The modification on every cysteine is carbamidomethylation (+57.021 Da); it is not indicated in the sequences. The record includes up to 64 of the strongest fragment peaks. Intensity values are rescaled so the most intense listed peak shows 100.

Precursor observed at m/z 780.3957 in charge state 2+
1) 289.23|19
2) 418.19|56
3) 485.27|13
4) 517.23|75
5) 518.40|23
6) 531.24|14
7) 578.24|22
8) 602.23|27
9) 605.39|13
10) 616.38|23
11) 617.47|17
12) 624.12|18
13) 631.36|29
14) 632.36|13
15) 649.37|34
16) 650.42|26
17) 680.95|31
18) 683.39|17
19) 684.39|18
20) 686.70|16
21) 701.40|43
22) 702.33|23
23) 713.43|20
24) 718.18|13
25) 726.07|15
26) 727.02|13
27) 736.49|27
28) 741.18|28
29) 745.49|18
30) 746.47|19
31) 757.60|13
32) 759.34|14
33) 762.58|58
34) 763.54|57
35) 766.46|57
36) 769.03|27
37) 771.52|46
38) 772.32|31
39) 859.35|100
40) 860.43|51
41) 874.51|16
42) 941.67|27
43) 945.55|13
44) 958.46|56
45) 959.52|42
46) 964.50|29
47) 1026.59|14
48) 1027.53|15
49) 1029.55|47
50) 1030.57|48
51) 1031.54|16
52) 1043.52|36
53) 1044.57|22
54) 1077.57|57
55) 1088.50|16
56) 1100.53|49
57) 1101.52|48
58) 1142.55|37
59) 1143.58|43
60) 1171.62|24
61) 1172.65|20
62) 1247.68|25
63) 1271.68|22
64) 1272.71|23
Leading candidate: GMSLAAAVNEVVENR
Est. probability: 99%
Calculated mass: 1558.7773 Da | Precursor mass error: -0.3 ppm | Matched intensity: 46% | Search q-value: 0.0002 | From protein: beta-aspartyl-peptidase (KP509_14G088400, A0A8T2TF51) | Position in protein: 262-276 | Species: Ceratopteris richardii
Peak labels: 289.23 = y2, 418.19 = y3, 517.23 = y4, 616.38 = y5, 745.49 = y6, 859.35 = y7, 958.46 = y8, 1029.55 = y9, 1100.53 = y10, 1171.62 = y11, 531.24 = b6, 602.23 = b7, 701.40 = b8, 1043.52 = b11, 1142.55 = b12, 1271.68 = b13, 683.39 = b8-H2O, 771.52 = p-H2O^2, 518.40 = y4+i, 702.33 = b8+i, 860.43 = y7+i, 959.52 = y8+i, 1044.57 = b11+i, 1172.65 = y11+i

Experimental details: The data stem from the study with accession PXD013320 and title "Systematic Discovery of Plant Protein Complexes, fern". The sample was sourced from Ceratopteris richardii. Recorded for this sample: run type: fraction series; material: frond extract; extract: native extract, size exclusion chromatography. Proteolysis was carried out with trypsin. MS used: Orbitrap Fusion. Fragment masses are of low resolution, good to about 0.5 m/z.